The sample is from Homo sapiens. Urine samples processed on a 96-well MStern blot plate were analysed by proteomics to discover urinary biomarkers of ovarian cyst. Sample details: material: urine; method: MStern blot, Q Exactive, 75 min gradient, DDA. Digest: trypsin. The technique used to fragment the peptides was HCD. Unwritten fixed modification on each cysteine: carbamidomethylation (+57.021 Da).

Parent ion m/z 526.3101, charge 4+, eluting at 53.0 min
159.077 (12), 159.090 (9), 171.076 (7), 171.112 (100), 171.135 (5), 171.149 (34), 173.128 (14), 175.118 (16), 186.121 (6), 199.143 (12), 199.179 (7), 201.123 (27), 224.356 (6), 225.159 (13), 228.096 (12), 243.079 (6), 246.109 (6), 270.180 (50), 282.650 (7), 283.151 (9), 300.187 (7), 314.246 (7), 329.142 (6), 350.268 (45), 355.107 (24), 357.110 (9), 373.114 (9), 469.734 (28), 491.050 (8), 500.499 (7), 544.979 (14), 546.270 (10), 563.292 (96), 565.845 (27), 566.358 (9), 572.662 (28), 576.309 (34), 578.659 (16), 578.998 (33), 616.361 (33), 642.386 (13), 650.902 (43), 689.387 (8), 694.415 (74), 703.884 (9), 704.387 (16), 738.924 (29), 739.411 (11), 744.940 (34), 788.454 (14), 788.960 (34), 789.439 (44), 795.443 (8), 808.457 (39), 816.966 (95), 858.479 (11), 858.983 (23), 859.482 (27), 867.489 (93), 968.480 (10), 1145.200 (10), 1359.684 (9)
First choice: VAVVTGSTSGIGFAIARRLAR
Est. probability: 0.99
Could also be: nothing close
Calculated mass: 2101.2120 Da
Precursor mass error: -0.3 ppm
Matched intensity: 55%
Bond coverage: 10 of 20
Taxon: Homo sapiens
Precursor neutral mass: 2101.211 Da
Assigned peaks:
internal TG: 159.077
b2: 171.112
internal VV-CO: 171.149
internal VT-CO: 173.128
y1: 175.118
internal VV: 199.143
internal VT: 201.123
internal TGS-H2O: 228.096
internal TGS: 246.109
b3: 270.180
y16+++: 544.979
y10++: 565.845
y17+++: 578.659
y12-NH3++: 642.386
y12++: 650.902
y13++: 694.415
y14++: 744.940
y15++: 788.454
y16-NH3++: 808.457
y16++: 816.966
y17-H2O++: 858.479
y17-NH3++: 858.983
y17-NH3++ isotope: 859.482
y17++: 867.489